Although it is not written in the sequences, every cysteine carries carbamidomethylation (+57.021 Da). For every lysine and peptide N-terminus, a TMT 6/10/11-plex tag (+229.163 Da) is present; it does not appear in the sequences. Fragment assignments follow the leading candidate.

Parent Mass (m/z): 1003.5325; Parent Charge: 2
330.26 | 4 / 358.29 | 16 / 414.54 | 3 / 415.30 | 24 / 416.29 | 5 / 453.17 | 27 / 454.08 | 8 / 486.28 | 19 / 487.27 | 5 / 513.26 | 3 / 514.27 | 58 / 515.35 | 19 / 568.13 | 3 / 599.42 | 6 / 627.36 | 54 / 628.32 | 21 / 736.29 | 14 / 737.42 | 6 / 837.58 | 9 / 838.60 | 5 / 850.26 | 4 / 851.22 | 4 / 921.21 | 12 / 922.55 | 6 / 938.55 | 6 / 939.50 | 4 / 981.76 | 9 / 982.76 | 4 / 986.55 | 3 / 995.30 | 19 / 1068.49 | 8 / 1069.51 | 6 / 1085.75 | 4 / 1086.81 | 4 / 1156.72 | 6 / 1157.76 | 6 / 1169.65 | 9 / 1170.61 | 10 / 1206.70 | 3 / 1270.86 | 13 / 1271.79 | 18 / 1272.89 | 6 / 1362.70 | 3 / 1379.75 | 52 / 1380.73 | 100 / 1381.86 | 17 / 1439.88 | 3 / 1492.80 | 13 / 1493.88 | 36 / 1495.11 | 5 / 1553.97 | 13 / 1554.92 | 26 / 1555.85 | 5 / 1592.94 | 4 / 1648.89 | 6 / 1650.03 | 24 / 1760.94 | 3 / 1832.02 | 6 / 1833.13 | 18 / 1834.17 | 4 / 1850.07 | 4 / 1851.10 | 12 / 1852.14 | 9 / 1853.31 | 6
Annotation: 453.17 y3 | 568.13 y4 | 736.29 y6 | 850.26 y7 | 921.21 y8 | 1068.49 y9 | 1169.65 y10 | 1379.75 y12 | 1492.80 y13 | 1648.89 y15 | 358.29 b1 | 415.30 b2 | 514.27 b3 | 627.36 b4 | 837.58 b6 | 938.55 b7 | 1085.75 b8 | 1156.72 b9 | 1270.86 b10 | 1553.97 b13 | 1832.02 b15 | 1362.70 y12-NH3 | 330.26 a1 | 486.28 a3 | 599.42 a4 | 416.29 b2 M+1 | 454.08 y3 M+1 | 515.35 b3 M+1 | 628.32 b4 M+1 | 737.42 y6 M+1 | 838.60 b6 M+1 | 939.50 b7 M+1 | 1069.51 y9 M+1 | 1157.76 b9 M+1
Suggested sequence: QGVLPLTFANPADYDR
Assignment confidence: 0.99
Calculated mass: 2005.0472 Da | Explained intensity: 56% | Bond coverage: 12 of 15 | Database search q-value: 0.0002 | Measured neutral mass: 2005.050 Da | Residues the ladder does not order: P5-L6, P11-A12, Y14-D15

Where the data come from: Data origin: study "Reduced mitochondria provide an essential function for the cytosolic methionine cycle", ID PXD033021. The sample was taken from Paratrimastix pyriformis. Sample details: material: cells; tmt channels: differential centrifugation subcellular fractions (LOPIT). Digested with trypsin. The fragmentation method was CID, and the measurements were made on Orbitrap Fusion. Low-resolution MS/MS; allow 0.5 m/z on fragment masses.